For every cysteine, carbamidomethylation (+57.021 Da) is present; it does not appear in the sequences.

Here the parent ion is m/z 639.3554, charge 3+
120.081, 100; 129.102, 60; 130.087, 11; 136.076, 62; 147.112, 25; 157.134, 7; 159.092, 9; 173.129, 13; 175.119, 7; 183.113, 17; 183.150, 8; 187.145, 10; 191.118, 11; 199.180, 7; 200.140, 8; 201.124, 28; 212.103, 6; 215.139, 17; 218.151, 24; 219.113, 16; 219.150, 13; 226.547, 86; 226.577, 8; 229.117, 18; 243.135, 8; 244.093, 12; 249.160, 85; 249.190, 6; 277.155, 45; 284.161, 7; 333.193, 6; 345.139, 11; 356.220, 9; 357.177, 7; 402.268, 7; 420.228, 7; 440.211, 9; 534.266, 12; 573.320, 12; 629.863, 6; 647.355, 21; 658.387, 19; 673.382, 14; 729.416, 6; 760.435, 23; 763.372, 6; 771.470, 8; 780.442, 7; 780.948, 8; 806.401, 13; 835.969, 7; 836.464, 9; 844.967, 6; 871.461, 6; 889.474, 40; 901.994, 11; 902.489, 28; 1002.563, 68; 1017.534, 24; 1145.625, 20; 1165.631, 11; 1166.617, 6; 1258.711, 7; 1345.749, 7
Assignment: LDQTISIKDMIQQAIAK - high, 99%
Molecular formula: C83H146N22O27S
Calculated monoisotopic mass: 1915.0448 Da
Precursor error: -0.2 ppm
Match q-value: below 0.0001
Protein's organism: Fervidobacterium pennivorans
Measured neutral mass: 1915.044 Da
Termini: one end was not made by the enzyme
Stretches of unproven order: T4-I5, D9-M10, A14-I15
Marked peaks: y1-H2O (129.102), y1-NH3 (130.087), y1 (147.112), y2-H2O (200.140), a2 (201.124), y2 (218.151), b2 (229.117), internal DQT (345.139), b3 (357.177), y4 (402.268), b4-H2O (440.211), y10++ (573.320), y11++ (629.863), y6 (658.387), y12++ (673.382), y7 (771.470), y14++ (780.442), y14++ M+1 (780.948), y15-NH3++ (835.969), y15-NH3++ M+1 (836.464), y16++ (901.994), y9 (1017.534), y10 (1145.625), y11 (1258.711), y12 (1345.749)

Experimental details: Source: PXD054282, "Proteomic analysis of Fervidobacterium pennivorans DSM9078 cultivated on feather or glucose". Taxonomy: Fervidobacterium pennivorans DSM 9078. Recorded for this sample: strain: DSM 9078; genome: CP003260. The enzyme used for digestion was trypsin. Instrument = Orbitrap Exploris 480.